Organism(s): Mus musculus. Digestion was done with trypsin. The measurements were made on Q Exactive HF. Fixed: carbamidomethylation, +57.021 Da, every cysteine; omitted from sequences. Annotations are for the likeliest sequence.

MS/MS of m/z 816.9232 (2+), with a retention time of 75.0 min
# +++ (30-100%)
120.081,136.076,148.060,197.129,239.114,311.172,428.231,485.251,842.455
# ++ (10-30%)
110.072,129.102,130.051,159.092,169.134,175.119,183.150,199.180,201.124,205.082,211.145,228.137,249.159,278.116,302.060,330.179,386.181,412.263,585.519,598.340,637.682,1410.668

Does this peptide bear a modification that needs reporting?
None.

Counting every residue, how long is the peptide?
Number of residues: 14.

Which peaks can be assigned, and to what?
136.08 = Imm-Y, 842.46 = b7, 120.08 = Imm-F, 239.11 = b2, 311.17 = internal PVN, 197.13 = internal PV, 148.06 = y1, 485.25 = b4, 386.18 = b3, 598.34 = b5, 205.08 = y2, 169.13 = internal PV-CO, 183.15 = internal LP-CO, 211.15 = internal LP, 110.07 = Imm-H, 278.12 = internal NY, 130.05 = y1-H2O

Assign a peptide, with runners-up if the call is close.
THFVLPFPVNYIGE
Estimated confidence: very high, 99%